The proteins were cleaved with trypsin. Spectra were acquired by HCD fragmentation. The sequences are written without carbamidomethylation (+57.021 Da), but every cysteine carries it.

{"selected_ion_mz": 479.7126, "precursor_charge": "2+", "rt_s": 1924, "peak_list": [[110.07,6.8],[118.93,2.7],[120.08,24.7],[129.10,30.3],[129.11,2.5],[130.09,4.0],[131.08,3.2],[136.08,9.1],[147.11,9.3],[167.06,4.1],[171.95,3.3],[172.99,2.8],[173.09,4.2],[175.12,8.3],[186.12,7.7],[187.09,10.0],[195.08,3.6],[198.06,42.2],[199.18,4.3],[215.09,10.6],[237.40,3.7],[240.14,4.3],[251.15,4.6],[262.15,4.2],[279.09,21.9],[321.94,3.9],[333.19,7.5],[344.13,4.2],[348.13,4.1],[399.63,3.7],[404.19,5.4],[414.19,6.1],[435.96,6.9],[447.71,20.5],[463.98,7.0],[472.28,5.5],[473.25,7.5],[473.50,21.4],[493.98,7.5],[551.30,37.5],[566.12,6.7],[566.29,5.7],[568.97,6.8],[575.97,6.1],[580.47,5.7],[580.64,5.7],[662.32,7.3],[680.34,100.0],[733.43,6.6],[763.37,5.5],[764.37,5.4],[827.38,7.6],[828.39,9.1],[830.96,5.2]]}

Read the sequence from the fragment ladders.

Taking the precursor at m/z 479.7126 with its charge of 2+, we get a neutral mass of 957.411 Da.

y ions in order from the C-terminus, measured from water plus a proton (19.018):
y1 175.12: +156.10 = R
y2 262.15: +87.03 = S
y3 333.19: +71.04 = A
y5 551.30: +218.11 = a mass that would fit A + F
y6 680.34: +129.04 = E
y7 827.38: +147.04 = M(+15.99)
Between the last y ion and the whole peptide (MH+): 131.04 = M

From these steps alone: MM(+15.99)E[gap 218.11]ASR.

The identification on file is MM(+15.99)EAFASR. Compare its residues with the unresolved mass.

AF weighs 218.106, for the gap of 218.11.
The peptide's calculated mass is 957.405 Da.

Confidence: probable, 95%
Peak assignments:
175.12 → y1
262.15 → y2
333.19 → y3
551.30 → y5
680.34 → y6
827.38 → y7
414.19 → y7²⁺
279.09 → b2
763.37 → y7-CH4SO
215.09 → b2-CH4SO
344.13 → b3-CH4SO
447.71 → prec-CH4SO²⁺
348.13 → M(+15.99)EA internal
120.08 → immonium F